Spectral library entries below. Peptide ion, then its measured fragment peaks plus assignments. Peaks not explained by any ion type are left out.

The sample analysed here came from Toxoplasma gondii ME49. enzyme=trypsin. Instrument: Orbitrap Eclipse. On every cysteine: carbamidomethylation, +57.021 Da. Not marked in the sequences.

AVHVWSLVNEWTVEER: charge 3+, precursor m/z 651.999
110.07 99 immonium H
159.09 999 immonium W
175.12 274 y1
308.17 184 b3
407.24 244 b4
433.21 162 y3
532.27 336 y4
633.32 729 y5
680.34 234 b6
703.34 339 b12-NH3^2+
775.42 314 b7-H2O
793.43 164 b7
819.40 441 y6
1062.49 137 y8
1063.50 147 y8 iso1
Match probability: 99%

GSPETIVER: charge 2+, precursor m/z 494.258
84.04 105 immonium E-H2O
86.10 169 immonium L/I
102.05 38 immonium E
117.07 91 a2
145.06 67 b2
175.12 133 y1
199.11 260 internal-PE-CO
227.10 289 internal-PE
304.16 46 y2
328.15 74 internal-PET
403.23 179 y3
413.23 362 y7-H2O^2+
422.23 999 y7^2+
516.32 197 y4
617.36 928 y5
728.39 93 y6-H2O
746.40 625 y6
843.46 356 y7
Match probability: 99%